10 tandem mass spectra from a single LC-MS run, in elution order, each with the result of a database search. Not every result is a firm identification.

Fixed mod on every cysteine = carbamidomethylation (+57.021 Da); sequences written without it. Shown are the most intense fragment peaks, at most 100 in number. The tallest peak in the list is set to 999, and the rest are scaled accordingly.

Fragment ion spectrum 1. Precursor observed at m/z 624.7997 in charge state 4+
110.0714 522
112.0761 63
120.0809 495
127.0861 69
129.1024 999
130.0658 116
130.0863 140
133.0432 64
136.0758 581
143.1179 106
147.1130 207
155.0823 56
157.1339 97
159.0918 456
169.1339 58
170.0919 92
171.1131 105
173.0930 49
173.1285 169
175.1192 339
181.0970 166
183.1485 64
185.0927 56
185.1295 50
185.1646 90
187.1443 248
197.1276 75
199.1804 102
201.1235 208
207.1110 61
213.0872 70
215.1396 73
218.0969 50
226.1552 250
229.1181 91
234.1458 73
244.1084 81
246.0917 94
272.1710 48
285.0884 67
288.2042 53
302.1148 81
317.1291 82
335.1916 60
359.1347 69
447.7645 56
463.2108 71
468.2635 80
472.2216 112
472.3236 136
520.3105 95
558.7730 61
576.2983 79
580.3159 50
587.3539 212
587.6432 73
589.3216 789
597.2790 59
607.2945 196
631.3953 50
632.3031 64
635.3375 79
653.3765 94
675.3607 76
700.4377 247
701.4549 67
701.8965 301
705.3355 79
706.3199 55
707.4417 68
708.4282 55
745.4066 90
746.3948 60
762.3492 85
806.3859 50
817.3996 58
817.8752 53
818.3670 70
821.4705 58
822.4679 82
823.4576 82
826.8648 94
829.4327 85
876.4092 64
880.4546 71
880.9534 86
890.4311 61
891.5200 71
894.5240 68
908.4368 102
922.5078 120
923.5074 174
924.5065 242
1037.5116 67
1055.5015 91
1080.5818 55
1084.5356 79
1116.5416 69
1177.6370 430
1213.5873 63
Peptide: VKEGMSIVEAMEHFGSEN(deam)GKTSK 0.98
Theoretical neutral mass: 2495.1672 Da; Mass error: +1.0 ppm
Identified fragments:
147.1130: y1
234.1458: y2
335.1916: y3
520.3105: y5
635.3375: y6
908.4368: y9
1055.5015: y10
762.3492: y14²⁺
826.8648: y15²⁺
876.4092: y16²⁺
632.3031: b6
129.1024: y1-H2O
130.0863: y1-NH3
159.0918: y3-H2O²⁺
890.4311: y9-H2O
110.0714: imm H
120.0809: imm F

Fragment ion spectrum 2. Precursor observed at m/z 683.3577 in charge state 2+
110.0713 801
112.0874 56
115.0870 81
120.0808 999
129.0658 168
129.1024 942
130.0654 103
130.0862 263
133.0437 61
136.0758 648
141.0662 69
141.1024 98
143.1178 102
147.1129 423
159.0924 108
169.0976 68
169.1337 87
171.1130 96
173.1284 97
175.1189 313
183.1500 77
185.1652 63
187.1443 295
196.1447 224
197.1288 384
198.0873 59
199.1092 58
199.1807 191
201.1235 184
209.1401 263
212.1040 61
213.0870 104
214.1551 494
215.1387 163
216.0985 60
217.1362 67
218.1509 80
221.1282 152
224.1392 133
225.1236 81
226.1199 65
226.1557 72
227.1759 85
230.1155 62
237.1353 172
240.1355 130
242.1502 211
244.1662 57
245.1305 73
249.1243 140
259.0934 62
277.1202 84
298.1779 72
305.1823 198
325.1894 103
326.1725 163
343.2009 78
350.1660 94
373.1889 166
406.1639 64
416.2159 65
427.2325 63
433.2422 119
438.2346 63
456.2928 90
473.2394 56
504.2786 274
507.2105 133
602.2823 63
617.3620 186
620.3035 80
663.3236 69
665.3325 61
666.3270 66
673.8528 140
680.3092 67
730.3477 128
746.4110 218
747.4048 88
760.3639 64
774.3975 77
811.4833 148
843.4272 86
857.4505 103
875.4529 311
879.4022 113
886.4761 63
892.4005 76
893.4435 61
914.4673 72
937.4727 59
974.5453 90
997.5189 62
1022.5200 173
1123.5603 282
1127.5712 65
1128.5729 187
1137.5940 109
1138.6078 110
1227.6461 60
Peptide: QLTFEEIAQSAK at M+1 0.99
Theoretical neutral mass: 1363.6983 Da
Identified fragments:
147.1129: y1
218.1509: y2
305.1823: y3
433.2422: y4
504.2786: y5
617.3620: y6
746.4110: y7
875.4529: y8
438.2346: y8²⁺
1022.5200: y9
1123.5603: y10
242.1502: b2
343.2009: b3
129.1024: y1-H2O
130.0862: y1-NH3
201.1235: y2-NH3
416.2159: y4-NH3
857.4505: y8-H2O
224.1392: b2-H2O
225.1236: b2-NH3
325.1894: b3-H2O
326.1725: b3-NH3
473.2394: b4-NH3
602.2823: b5-NH3
730.3477: b6-H2O
843.4272: b7-H2O
914.4673: b8-H2O
214.1551: a2
673.8528: p-H2O²⁺
406.1639: internal-FEE
507.2105: internal-TFEE
120.0808: imm F

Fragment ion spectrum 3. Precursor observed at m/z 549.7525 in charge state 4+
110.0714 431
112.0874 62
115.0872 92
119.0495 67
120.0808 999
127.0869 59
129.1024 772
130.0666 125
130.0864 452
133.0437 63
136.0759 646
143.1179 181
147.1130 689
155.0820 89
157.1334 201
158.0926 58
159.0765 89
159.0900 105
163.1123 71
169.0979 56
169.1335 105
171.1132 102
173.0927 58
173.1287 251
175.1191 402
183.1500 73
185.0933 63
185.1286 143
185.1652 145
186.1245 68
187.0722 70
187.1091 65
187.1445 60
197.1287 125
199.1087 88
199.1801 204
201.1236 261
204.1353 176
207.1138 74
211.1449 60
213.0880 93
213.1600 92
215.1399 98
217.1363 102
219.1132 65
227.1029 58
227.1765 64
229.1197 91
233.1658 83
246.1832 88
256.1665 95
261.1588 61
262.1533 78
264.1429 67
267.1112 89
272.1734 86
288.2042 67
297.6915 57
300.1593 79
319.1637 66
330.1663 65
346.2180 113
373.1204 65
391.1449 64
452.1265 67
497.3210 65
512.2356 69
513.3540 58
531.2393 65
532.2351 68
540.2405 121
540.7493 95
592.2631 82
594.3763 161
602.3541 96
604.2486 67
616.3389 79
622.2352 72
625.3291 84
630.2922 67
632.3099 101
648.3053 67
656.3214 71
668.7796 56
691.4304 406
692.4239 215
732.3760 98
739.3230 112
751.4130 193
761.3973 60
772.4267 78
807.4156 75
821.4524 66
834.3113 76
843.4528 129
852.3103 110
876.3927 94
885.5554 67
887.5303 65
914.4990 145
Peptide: VKEGM(ox)SIVEAMEHFGSEN(deam)GK 0.98
Theoretical neutral mass: 2194.9875 Da; Mass error: -3.0 ppm
Identified fragments:
147.1130: y1
204.1353: y2
319.1637: y3
592.2631: y6
739.3230: y7
876.3927: y8
604.2486: y11²⁺
668.7796: y12²⁺
648.3053: b6
761.3973: b7
129.1024: y1-H2O
130.0864: y1-NH3
186.1245: y2-H2O
187.1091: y2-NH3
211.1449: b2-NH3
199.1087: b4-NH3²⁺
630.2922: b6-H2O
300.1593: internal-VEA
110.0714: imm H
120.0808: imm F

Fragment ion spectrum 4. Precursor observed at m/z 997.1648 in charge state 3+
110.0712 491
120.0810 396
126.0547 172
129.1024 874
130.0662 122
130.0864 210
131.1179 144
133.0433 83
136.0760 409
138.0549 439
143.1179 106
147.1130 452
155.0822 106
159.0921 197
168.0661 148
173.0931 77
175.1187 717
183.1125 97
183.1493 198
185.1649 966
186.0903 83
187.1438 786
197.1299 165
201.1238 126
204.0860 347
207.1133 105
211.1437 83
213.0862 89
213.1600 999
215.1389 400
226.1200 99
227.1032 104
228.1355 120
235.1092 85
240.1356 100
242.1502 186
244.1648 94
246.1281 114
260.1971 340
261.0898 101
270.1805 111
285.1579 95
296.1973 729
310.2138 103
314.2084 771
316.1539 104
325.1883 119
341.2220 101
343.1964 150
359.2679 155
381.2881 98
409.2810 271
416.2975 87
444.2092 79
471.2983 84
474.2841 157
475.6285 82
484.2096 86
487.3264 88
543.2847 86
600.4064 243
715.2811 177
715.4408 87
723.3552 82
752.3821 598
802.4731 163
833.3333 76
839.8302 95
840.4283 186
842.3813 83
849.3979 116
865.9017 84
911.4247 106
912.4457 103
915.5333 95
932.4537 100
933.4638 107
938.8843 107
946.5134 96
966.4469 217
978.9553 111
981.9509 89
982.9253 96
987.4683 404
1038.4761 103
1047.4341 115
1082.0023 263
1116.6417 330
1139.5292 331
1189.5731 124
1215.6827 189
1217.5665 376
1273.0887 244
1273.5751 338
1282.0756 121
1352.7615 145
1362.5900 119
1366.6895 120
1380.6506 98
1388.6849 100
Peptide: VITIQGVDSNMCCGTHVSNLSDLQVIK at M+1 0.95 or VITIQ(deam)GVDSNMCCGTHVSNLSDLQVIK 0.05
Theoretical neutral mass: 2987.4515 Da; Protein: Alanyl-tRNA editing protein Aarsd1 (AARSD1, G1TF82)
Identified fragments for the leading candidate:
147.1130: y1
260.1971: y2
359.2679: y3
487.3264: y4
244.1648: y4²⁺
600.4064: y5
715.4408: y6
802.4731: y7
915.5333: y8
1116.6417: y10
1215.6827: y11
1352.7615: y12
1038.4761: y18²⁺
1082.0023: y19²⁺
1139.5292: y20²⁺
1217.5665: y22²⁺
213.1600: b2
314.2084: b3
129.1024: y1-H2O
130.0864: y1-NH3
1273.0887: y23-NH3²⁺
296.1973: b3-H2O
409.2810: b4-H2O
185.1649: a2
285.1579: internal-QGV
316.1539: internal-LSD
325.1883: internal-TIQ-H2O
341.2220: internal-LQV
343.1964: internal-TIQ
444.2092: internal-SDLQ
110.0712: imm H
133.0433: imm C(cam)

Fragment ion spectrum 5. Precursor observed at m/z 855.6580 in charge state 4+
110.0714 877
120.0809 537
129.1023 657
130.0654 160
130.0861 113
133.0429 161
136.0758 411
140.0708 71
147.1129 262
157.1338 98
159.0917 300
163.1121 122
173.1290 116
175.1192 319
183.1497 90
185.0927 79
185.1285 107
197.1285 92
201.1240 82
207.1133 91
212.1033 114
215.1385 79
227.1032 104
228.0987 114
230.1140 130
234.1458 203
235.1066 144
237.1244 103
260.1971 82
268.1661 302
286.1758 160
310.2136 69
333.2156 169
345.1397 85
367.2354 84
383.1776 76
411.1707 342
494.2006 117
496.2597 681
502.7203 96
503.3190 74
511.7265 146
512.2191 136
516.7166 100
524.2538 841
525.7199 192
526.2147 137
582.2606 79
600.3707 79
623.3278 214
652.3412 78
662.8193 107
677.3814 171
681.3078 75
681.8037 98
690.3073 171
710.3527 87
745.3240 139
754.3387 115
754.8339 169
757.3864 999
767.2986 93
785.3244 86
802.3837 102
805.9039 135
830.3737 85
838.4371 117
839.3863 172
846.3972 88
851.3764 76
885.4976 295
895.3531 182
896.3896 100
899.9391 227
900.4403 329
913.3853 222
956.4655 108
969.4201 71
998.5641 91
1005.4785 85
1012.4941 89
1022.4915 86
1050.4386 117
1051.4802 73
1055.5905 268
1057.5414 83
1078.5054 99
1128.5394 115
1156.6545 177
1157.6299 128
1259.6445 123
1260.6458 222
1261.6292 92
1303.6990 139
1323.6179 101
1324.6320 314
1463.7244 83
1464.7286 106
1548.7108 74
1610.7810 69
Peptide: EGSTHSWQHITDQIGMFCFTGLKPEQVER at M+1 0.99
Theoretical neutral mass: 3417.5870 Da
Identified fragments:
175.1192: y1
757.3864: y6
998.5641: y8
1055.5905: y9
1156.6545: y10
1303.6990: y11
652.3412: y11²⁺
1463.7244: y12
1610.7810: y13
805.9039: y13²⁺
899.9391: y15²⁺
956.4655: y16²⁺
1128.5394: y19²⁺
512.2191: b5
785.3244: b7
913.3853: b8
1050.4386: b9
525.7199: b9²⁺
582.2606: b10²⁺
690.3073: b12²⁺
754.3387: b13²⁺
839.3863: b15²⁺
494.2006: b5-H2O
767.2986: b7-H2O
895.3531: b8-H2O
516.7166: b9-H2O²⁺
681.3078: b12-H2O²⁺
745.3240: b13-H2O²⁺
830.3737: b15-H2O²⁺
896.3896: b16-NH3²⁺
969.4201: b17-H2O²⁺
345.1397: internal-TDQ
110.0714: imm H
120.0809: imm F
133.0429: imm C(cam)
159.0917: imm W
681.8037: b12-H2O²⁺ M+1
754.8339: b13²⁺ M+1
900.4403: y15²⁺ M+1
1464.7286: y12 M+1

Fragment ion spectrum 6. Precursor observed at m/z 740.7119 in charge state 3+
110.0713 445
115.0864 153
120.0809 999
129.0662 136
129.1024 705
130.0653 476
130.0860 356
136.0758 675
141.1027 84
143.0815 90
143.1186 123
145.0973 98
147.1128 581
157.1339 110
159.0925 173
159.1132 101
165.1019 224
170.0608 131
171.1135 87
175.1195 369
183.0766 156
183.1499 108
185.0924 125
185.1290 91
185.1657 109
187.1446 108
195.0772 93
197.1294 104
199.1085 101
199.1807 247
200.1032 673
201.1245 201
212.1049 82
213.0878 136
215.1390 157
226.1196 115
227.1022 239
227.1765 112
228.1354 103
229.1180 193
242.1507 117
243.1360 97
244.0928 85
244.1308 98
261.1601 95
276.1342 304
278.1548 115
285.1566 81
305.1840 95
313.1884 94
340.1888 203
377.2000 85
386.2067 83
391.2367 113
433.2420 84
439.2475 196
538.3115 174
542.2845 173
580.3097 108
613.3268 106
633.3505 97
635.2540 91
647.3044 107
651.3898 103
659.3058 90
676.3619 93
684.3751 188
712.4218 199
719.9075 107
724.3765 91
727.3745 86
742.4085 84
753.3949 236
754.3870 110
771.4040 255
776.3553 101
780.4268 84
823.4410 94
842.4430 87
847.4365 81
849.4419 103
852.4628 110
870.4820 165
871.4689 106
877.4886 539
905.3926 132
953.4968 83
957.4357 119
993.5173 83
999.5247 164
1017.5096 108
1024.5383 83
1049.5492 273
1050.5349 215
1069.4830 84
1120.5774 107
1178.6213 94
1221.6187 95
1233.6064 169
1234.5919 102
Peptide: KN(deam)GQLAASVETAGDPELFLMK 0.95
Theoretical neutral mass: 2219.1144 Da; Mass error: -0.2 ppm
Identified fragments:
147.1128: y1
278.1548: y2
391.2367: y3
538.3115: y4
651.3898: y5
780.4268: y6
877.4886: y7
439.2475: y7²⁺
1049.5492: y9
1120.5774: y10
1221.6187: y11
244.1308: b2
542.2845: b5
613.3268: b6
684.3751: b7
771.4040: b8
386.2067: b8²⁺
870.4820: b9
999.5247: b10
129.1024: y1-H2O
130.0860: y1-NH3
226.1196: b2-H2O
227.1022: b2-NH3
753.3949: b8-H2O
754.3870: b8-NH3
377.2000: b8-H2O²⁺
852.4628: b9-H2O
776.3553: b16-H2O²⁺
244.0928: internal-AGD
313.1884: internal-QLA
340.1888: internal-PEL
120.0809: imm F

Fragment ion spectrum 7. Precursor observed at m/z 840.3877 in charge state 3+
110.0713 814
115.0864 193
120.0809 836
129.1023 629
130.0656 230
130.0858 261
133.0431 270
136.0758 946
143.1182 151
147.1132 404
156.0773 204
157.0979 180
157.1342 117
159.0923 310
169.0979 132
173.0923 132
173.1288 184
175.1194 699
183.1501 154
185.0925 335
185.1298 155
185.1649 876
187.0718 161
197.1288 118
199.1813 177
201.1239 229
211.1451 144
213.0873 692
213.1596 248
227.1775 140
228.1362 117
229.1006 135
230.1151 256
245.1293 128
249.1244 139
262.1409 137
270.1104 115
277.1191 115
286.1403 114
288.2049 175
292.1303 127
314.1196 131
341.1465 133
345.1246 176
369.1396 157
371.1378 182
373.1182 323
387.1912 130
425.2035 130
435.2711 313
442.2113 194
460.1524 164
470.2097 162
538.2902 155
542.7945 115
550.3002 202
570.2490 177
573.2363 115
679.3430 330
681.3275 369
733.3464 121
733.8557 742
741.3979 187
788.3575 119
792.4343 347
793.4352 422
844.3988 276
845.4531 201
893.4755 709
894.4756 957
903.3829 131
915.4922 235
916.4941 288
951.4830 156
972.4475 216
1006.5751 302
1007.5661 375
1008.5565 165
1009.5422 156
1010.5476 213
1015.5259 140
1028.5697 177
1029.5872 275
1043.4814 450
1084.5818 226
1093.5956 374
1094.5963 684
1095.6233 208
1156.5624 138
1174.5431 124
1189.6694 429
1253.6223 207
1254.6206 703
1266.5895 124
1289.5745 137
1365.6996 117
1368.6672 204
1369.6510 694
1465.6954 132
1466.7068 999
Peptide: VGETALADSILCDGLTDAFHNYH 0.90
Theoretical neutral mass: 2518.1435 Da; Mass error: -0.9 ppm; Protein: Acetyl-CoA acetyltransferase 2 (ACAT2, G1T671)
Identified fragments:
156.0773: y1
570.2490: y4
788.3575: y6
903.3829: y7
1174.5431: y10
1289.5745: y11
157.0979: b2
286.1403: b3
387.1912: b4
844.3988: b9
277.1191: y4-NH3²⁺
129.1023: a2
110.0713: imm H
120.0809: imm F
133.0431: imm C(cam)
136.0758: imm Y

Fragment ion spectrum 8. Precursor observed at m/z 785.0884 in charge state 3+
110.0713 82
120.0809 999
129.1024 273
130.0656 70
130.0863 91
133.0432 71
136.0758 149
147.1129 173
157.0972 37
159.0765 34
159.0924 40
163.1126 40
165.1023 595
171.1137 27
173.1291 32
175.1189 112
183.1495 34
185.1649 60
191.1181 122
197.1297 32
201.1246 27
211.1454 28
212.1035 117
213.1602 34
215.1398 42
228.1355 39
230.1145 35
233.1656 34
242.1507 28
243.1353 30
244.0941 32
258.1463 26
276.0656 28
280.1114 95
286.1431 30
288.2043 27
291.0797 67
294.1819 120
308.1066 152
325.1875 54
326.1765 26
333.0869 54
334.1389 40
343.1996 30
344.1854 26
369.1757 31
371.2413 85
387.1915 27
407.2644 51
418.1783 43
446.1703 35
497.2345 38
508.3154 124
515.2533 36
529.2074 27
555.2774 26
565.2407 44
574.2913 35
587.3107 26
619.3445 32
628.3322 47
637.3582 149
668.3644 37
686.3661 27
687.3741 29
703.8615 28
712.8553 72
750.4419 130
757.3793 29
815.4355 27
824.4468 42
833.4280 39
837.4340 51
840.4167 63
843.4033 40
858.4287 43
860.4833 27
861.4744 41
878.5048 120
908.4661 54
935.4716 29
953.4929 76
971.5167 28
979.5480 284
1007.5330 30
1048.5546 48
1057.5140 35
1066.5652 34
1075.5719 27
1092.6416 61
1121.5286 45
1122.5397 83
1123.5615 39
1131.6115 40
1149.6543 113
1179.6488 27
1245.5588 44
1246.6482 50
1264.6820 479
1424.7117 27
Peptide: KFDVNASAIQ(deam)VLIEHIGNLDR 0.25 or KFDVNASAIQVLIEHIGNLDR at M+1 0.25 or KFDVN(deam)ASAIQVLIEHIGNLDR 0.10
Identified fragments for the leading candidate:
175.1189: y1
574.2913: y5
687.3741: y6
824.4468: y7
953.4929: y8
1066.5652: y9
1179.6488: y10
833.4280: b8
935.4716: y8-H2O
1048.5546: y9-H2O
1057.5140: b10-H2O
212.1035: internal-ASA-H2O
230.1145: internal-ASA
343.1996: internal-ASAI
110.0713: imm H
120.0809: imm F

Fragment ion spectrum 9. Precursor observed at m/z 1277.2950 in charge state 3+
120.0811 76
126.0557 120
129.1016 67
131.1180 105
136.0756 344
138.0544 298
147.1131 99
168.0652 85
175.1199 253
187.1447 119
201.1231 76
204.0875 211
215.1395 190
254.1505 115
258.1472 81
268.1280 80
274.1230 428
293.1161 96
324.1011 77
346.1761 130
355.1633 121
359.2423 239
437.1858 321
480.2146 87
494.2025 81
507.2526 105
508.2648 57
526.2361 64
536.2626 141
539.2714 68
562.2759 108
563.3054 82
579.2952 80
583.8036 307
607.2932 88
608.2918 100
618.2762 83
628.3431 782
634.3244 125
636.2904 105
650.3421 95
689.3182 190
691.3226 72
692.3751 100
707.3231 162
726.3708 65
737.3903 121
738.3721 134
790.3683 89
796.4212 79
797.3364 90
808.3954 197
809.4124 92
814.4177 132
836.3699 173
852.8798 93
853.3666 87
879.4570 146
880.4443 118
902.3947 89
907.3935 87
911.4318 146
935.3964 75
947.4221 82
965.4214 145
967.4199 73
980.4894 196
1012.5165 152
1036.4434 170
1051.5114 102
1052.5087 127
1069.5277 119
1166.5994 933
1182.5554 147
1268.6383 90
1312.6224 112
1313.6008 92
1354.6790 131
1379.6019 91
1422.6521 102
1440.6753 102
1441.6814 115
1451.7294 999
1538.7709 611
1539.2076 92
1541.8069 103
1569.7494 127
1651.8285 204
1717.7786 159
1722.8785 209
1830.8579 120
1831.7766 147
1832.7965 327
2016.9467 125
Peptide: TLYEEAEEANDLSQQVATLAISPSTPGPTWPGDALR at M+2 0.80 or TLYEEAEEAN(deam)DLSQQVATLAISPSTPGPTWPGDALR at M+1 0.15
Protein: Neurochondrin (NCDN, G1T4X0)
Identified fragments for the leading candidate:
175.1199: y1
359.2423: y3
628.3431: y6
814.4177: y7
1012.5165: y9
1069.5277: y10
1166.5994: y11
583.8036: y11²⁺
634.3244: y12²⁺
1354.6790: y13
1451.7294: y14
726.3708: y14²⁺
1538.7709: y15
1651.8285: y16
1722.8785: y17
215.1395: b2
507.2526: b4
636.2904: b5
707.3231: b6
836.3699: b7
965.4214: b8
1036.4434: b9
796.4212: y7-H2O
1051.5114: y10-H2O
1052.5087: y10-NH3
618.2762: b5-H2O
689.3182: b6-H2O
187.1447: a2
608.2918: a5
201.1231: internal-LS
293.1161: internal-YE
136.0756: imm Y

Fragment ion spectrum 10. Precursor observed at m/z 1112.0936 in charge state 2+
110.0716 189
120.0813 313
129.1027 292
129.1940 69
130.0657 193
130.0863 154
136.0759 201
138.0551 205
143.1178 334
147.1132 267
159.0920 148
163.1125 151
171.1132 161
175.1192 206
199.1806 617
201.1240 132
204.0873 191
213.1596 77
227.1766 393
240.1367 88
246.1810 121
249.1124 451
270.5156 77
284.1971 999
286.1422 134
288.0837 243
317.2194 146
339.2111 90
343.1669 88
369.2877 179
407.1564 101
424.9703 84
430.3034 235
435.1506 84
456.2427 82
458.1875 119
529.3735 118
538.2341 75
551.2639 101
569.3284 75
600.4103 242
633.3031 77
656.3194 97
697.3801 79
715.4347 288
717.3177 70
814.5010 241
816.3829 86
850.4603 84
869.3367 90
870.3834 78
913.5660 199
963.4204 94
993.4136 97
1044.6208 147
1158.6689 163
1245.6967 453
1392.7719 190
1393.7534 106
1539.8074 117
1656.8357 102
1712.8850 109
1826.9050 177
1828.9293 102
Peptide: IIGIN(deam)GDFFSNMVVDAVLAVK 0.90
Theoretical neutral mass: 2222.1657 Da; Mass error: +3.1 ppm
Identified fragments:
147.1132: y1
246.1810: y2
317.2194: y3
430.3034: y4
529.3735: y5
600.4103: y6
715.4347: y7
814.5010: y8
913.5660: y9
1044.6208: y10
1158.6689: y11
1245.6967: y12
1392.7719: y13
1539.8074: y14
1826.9050: y17
227.1766: b2
284.1971: b3
569.3284: b6
129.1027: y1-H2O
130.0863: y1-NH3
199.1806: a2
143.1178: internal-IG-CO
171.1132: internal-IG
213.1596: internal-VL
286.1422: internal-GIN(deam)
288.0837: internal-N(deam)GD
435.1506: internal-N(deam)GDF
120.0813: imm F

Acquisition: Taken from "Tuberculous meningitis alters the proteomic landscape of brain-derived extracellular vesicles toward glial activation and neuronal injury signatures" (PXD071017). Organism: Oryctolagus cuniculus. Sample details: material: brain-derived extracellular vesicles. Digested with trypsin. MS used: Orbitrap Exploris 240.